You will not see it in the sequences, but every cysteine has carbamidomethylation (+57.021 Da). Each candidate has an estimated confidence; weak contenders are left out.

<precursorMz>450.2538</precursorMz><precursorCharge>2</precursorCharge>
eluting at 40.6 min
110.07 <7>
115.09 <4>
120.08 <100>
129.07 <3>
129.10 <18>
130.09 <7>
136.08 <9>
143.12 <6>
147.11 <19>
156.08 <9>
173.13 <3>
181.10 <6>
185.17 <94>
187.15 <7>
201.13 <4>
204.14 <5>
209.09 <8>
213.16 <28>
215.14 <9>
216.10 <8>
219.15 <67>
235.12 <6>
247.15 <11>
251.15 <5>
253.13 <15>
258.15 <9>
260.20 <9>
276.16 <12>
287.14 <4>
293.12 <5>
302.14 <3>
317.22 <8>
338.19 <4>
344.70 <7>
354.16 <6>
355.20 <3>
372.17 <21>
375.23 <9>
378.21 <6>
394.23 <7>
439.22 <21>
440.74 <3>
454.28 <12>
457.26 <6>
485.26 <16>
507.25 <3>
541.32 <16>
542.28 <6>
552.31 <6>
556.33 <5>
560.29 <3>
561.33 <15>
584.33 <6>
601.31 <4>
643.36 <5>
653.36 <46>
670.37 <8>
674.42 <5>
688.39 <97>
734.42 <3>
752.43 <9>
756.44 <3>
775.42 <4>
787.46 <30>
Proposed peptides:
1. FVTLYEK (confident)
Elemental formula: C44H66N8O12
Protein's organism: Carnobacterium divergens
Order taken from the database: none
Peak assignments: 120.08 = immonium F, 129.10 = y1-H2O+, 130.09 = y1-NH3+, 136.08 = immonium Y, 147.11 = y1+, 219.15 = a2+, 247.15 = b2+, 258.15 = y2-H2O+, 276.16 = y2+, 378.21 = int(TLY), 439.22 = y3+, 507.25 = int(TLYE), 552.31 = y4+, 653.36 = y5+, 734.42 = y6-H2O+, 752.43 = y6+

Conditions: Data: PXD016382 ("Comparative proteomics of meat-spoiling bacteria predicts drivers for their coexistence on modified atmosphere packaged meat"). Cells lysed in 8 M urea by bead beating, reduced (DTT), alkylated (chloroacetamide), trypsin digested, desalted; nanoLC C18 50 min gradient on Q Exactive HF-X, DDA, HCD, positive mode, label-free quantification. Cleavage enzyme: trypsin. Spectra were recorded on Q Exactive HF-X using HCD fragmentation.